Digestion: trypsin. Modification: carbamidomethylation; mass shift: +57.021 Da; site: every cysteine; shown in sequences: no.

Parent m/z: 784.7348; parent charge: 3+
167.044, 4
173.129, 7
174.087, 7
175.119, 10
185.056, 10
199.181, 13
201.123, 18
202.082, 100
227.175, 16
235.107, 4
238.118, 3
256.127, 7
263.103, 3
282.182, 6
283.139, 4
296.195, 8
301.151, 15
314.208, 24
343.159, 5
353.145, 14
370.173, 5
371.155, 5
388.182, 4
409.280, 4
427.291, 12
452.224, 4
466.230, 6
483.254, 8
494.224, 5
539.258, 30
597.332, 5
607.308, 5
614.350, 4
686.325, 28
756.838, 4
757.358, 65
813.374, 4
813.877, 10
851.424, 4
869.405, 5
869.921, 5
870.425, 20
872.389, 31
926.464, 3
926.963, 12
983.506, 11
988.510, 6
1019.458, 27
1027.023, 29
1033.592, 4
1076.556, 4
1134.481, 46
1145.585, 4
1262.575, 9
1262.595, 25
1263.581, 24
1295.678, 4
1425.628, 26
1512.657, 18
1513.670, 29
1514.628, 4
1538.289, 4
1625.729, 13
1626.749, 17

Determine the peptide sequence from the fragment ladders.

Precursor: m/z 784.7348; charge: 3+; neutral mass: 2351.183 Da.

Starting from water plus a proton (19.018), the y series reads from the C-terminus:
y1 175.119: +156.101 = R
y3 452.224: +277.105 = possibly N + Y (order not shown)
y4 539.258: +87.034 = S
y5 686.325: +147.067 = F
y6 757.358: +71.033 = A
y7 872.389: +115.031 = D
y8 1019.458: +147.069 = F
y9 1134.481: +115.023 = D
y10 1262.575: +128.094 = K
y11 1425.628: +163.053 = Y
y12 1512.657: +87.029 = S
Subtract the last y ion from the whole peptide (MH+): 839.53 = an unresolved gap

Stepping through the b ions from the N-terminus, beginning from a proton (1.007):
b2 202.082: +201.075 = possibly N + S (order not shown)
b3 301.151: +99.069 = V
b4 388.182: +87.031 = S
b6 614.350: +226.168 = tentatively L/I + L/I

Given the precursor mass, the b ion at 614.350 and the y ion at 1512.657 break bonds that are 226.19 apart: an unresolved gap

Putting the steps together: <201.075>VS<226.168><226.19>SYKDFDAFS<277.105>R. This is not a full sequence.

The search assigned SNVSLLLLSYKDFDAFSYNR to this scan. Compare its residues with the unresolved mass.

201.075 Da is SN, whose residues add up to 201.075.
226.168 Da is LL, whose residues add up to 226.168.
226.19 Da is LL, whose residues add up to 226.168.
277.105 Da is YN, whose residues add up to 277.106.
Whole peptide: calculated 2351.180 Da, measured 2351.183.

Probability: 99%
Assignments: 173.129 int. SL-CO, 174.087 a2, 175.119 y1, 185.056 b2-NH3, 199.181 int. LL-CO, 201.123 int. SL, 202.082 b2, 227.175 int. LL, 235.107 int. FS, 263.103 int. DF, 283.139 b3-H2O, 296.195 int. SLL-H2O, 301.151 b3, 314.208 int. SLL, 370.173 b4-H2O, 371.155 b4-NH3, 388.182 b4, 427.291 int. SLLL, 452.224 y3, 483.254 b5-H2O, 494.224 int. SYKD, 539.258 y4, 614.350 b6, 686.325 y5, 756.838 y12++, 757.358 y6, 813.374 y13++, 869.921 y14++, 872.389 y7, 926.464 y15++, 1019.458 y8, 1134.481 y9, 1262.575 y10, 1425.628 y11, 1512.657 y12, 1513.670 y12 M+1